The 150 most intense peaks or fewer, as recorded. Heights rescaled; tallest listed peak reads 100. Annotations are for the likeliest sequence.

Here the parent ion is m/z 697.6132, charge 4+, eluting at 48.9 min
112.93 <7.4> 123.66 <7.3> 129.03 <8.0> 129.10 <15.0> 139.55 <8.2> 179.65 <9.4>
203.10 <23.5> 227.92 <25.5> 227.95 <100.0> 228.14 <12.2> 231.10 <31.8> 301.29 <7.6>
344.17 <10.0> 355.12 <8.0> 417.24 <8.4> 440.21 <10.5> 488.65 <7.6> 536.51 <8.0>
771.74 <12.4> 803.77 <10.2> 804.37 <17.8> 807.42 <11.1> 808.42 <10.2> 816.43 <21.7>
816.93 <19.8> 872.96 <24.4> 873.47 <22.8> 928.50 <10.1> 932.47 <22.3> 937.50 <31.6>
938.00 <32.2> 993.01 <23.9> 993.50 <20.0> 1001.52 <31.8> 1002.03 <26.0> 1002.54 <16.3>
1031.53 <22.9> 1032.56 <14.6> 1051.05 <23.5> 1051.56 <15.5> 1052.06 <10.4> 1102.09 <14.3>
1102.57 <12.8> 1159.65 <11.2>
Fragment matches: 938.00 [y15++ isotope] | 1001.52 [y16++] | 231.10 [b2] | 937.50 [y15++] | 1002.03 [y16++ isotope] | 872.96 [y14++] | 993.01 [y16-NH3++] | 1051.05 [y17++] | 203.10 [a2] | 1031.53 [y8] | 932.47 [y7] | 816.43 [y13++] | 816.93 [y13++ isotope] | 804.37 [y6] | 1002.54 [y16++ 2nd isotope] | 1051.56 [y17++ isotope] | 228.14 [internal LN] | 1159.65 [y9] | 807.42 [y13-H2O++] | 440.21 [b4-H2O] | 1052.06 [y17++ 2nd isotope] | 928.50 [b16++] | 417.24 [y3]
Match: TELNQTVQELEETLKVKEEEIER
Probability: 0.99
Calculated mass: 2786.4185 Da
Explained intensity: 57%
Cleavages seen: 11 of 22
Source protein: Homer protein homolog 1 (Homer1, Q9Z2Y3)
Protein positions: 259-281
Order not fixed by the main ion series: T1-E2, L3-T6, E11-L14, I21-R23

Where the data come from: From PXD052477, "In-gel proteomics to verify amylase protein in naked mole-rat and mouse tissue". The study's record names Mus musculus and Heterocephalus glaber. The study asks how naked mole-rat hearts handle glycogen under anoxia and whether amylase protein is present in naked mole-rat and mouse organs. Heart, liver and brain homogenates from both species were separated by SDS-PAGE, and bands in the expected amylase size ranges were excised and analysed by proteomics to verify amylase. Proteolysis was carried out with trypsin. Instrument used: Orbitrap Exploris 480. Fragmentation used: HCD.